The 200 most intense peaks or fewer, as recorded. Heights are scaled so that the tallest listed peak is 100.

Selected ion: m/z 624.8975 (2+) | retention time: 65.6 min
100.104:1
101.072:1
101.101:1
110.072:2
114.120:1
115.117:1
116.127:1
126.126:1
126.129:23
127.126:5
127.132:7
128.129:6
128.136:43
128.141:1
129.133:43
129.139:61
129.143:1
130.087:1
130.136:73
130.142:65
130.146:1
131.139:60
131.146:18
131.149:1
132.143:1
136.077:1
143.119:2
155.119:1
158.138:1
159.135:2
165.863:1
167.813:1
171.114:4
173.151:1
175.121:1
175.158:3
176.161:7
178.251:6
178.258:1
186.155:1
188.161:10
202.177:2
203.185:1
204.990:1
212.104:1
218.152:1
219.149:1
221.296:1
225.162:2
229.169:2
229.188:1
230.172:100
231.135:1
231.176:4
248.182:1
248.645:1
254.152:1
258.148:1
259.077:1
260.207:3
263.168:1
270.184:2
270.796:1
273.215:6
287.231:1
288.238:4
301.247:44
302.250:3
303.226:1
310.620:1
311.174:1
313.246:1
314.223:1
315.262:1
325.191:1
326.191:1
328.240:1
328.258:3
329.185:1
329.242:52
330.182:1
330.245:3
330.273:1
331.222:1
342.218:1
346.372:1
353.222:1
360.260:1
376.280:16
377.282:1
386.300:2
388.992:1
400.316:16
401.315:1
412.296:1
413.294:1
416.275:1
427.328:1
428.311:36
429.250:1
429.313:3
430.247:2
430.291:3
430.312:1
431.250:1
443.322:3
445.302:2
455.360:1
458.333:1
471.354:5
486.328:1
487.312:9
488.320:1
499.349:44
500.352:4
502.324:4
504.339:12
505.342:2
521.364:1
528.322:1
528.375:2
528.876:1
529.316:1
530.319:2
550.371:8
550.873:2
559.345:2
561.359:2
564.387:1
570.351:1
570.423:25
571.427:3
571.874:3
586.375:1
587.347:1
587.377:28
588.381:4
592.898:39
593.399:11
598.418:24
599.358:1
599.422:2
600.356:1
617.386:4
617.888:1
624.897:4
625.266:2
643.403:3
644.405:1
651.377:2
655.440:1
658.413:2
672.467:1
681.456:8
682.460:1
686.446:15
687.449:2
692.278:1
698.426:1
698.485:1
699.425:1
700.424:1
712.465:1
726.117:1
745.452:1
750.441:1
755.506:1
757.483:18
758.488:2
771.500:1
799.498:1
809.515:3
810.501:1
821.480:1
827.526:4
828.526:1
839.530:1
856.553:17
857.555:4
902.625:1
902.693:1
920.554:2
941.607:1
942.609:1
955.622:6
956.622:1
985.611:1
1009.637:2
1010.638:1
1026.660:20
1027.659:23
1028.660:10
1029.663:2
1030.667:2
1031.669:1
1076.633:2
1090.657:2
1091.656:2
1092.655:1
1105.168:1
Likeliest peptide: [+229.1629]-VVAVM[+15.9949]QK[+229.1629], near certain, 99%
Modified residues: a TMT 6/10/11-plex tag on the N-terminus, oxidation on M5 and a TMT 6/10/11-plex tag on K7; Chemical formula: C50[13C]8H103N11[15N]2O14S; Calculated mass: 1247.7677 Da; Explained intensity: 79%; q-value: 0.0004; From protein: Methyl-accepting chemotaxis sensory transducer (Dhaf_0686, B8FVW4)
Peaks accounted for: 230.172 tag ion, 130.136 reporter ion, 130.142 reporter ion, 129.139 reporter ion, 131.139 reporter ion, 329.242 b1, 301.247 a1, 499.349 b3, 128.136 reporter ion, 129.133 reporter ion, 592.898 parent-CH4SO++, 428.311 b2, 587.377 y3-CH4SO, 570.423 a4, 598.418 b4, 126.129 reporter ion, 131.146 reporter ion, 757.483 y5-CH4SO, 856.553 y6-CH4SO, 376.280 y1, 400.316 a2, 686.446 y4-CH4SO, 504.339 y2, 593.399 parent-CH4SO++ iso1, 487.312 y2-NH3, 681.456 b5-CH4SO, 127.132 reporter ion, 128.129 reporter ion, 471.354 a3, 127.126 reporter ion, 624.897 parent++, 500.352 b3 iso1, 231.176 tag ion iso1, 857.555 y6-CH4SO iso1, 588.381 y3-CH4SO iso1, 429.313 b2 iso1, 571.427 a4 iso1, 302.250 a1 iso1, 809.515 b6-CH4SO, 330.245 b1 iso1, 758.488 y5-CH4SO iso1, 687.449 y4-CH4SO iso1, 270.184 int(VAV), 505.342 y2 iso1, 599.422 b4 iso1, 920.554 y6, 651.377 y3, 821.480 y5, 486.328 y2-H2O, 488.320 y2-NH3 iso1, 682.460 b5-CH4SO iso1, 377.282 y1 iso1, 130.146 reporter ion, 126.126 reporter ion, 745.452 b5, 129.143 reporter ion, 128.141 reporter ion, 131.149 reporter ion, 750.441 y4, 101.072 imm(Q), 132.143 reporter ion iso1

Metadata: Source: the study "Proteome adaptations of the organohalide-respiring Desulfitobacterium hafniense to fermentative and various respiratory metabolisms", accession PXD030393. The sample material stems from Desulfitobacterium hafniense DCB-2. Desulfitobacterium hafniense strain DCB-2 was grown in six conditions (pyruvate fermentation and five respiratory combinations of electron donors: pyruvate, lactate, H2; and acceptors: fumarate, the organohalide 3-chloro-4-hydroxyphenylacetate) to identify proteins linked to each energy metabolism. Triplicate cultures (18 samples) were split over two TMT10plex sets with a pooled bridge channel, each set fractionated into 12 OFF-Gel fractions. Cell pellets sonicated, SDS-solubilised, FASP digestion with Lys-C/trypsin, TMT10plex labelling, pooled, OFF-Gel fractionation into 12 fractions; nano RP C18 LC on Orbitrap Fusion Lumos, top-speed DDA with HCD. The sample: strain: DCB-2; material: cells; extract: OFF-Gel peptide fraction; fraction: 12. The enzyme used for digestion was trypsin. Recorded with HCD fragmentation (instrument: Orbitrap Fusion Lumos).